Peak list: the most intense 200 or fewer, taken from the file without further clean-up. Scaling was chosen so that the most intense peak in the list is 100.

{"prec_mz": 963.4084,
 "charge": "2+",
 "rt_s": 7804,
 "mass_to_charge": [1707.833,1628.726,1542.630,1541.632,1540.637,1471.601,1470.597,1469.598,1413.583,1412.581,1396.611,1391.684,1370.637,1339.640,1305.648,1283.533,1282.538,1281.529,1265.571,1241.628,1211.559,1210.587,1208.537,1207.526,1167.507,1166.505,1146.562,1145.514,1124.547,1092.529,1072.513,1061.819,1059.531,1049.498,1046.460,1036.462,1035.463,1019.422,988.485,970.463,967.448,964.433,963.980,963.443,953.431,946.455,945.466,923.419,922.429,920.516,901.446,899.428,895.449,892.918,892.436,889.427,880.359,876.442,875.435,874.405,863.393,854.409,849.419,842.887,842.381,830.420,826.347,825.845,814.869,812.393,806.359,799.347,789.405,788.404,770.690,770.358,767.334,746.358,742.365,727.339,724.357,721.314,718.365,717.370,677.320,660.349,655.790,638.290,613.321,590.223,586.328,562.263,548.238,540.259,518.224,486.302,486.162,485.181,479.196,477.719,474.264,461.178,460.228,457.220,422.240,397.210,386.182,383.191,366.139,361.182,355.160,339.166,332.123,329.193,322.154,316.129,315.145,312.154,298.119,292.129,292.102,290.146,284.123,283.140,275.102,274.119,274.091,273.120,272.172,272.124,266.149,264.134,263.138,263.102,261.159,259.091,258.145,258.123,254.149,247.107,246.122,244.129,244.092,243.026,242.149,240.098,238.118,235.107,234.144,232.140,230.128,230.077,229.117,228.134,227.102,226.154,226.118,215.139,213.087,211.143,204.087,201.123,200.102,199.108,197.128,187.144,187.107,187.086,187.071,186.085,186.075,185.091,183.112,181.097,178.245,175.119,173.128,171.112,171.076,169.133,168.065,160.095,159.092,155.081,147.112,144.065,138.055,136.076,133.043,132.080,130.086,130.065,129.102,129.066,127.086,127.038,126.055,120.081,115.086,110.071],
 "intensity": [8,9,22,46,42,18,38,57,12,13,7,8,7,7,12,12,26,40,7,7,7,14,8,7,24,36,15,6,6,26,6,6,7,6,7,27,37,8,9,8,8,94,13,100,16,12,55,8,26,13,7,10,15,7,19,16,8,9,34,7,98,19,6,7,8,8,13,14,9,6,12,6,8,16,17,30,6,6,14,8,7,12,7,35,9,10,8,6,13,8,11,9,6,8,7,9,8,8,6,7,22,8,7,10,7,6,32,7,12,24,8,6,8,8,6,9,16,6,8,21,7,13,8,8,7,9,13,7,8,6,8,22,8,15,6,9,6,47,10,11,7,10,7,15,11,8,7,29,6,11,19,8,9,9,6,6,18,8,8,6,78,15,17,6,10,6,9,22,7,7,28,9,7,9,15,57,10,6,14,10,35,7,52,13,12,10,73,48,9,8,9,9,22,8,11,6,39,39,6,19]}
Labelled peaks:
1469.60  y13
175.12  y1
159.09  Imm-W
258.12  b2
1541.63  y14 isotope
1540.64  y14
1281.53  y11
1470.60  y13 isotope
1035.46  y9
1166.51  y10
717.37  y6
875.44  y8
386.18  b3
1036.46  y9 isotope
1282.54  y11 isotope
1167.51  y10 isotope
361.18  y3
474.26  y4
1542.63  y14 2nd isotope
230.13  a2
1471.60  y13 2nd isotope
788.40  y7
315.15  int. AGW
825.85  y15-H2O++
1412.58  y12
826.35  y15-H2O++ isotope
290.15  y2
1413.58  y12 isotope
1283.53  y11 2nd isotope
457.22  b4
660.35  y5
876.44  y8 isotope
133.04  Imm-C(cam)
789.41  y7 isotope
160.10  Imm-W isotope
273.12  y2-NH3
Leading candidate: AWQAGMDMC[+57.0215]SAGWLADR
Conf.: 0.99
Modifications: carbamidomethylation on C9; Formula: C81H120N24O25S3; Error: +0.2 ppm; From protein: Aggrecan core protein (ACAN, P16112); Residues: 289-305; Observed mass: 1924.802 Da; Termini: one end was not made by the enzyme; Order not shown by the fragments: A1-W2

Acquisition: Sample: Homo sapiens. Sample conditions: material: intervertebral disc; extract: 4M guanidine hydrochloride extract, tryptic peptides; fraction: high pH reversed-phase fraction 2. Digestion: trypsin. The peptide ions were fragmented by HCD; the mass spectrometer was Orbitrap Fusion Lumos.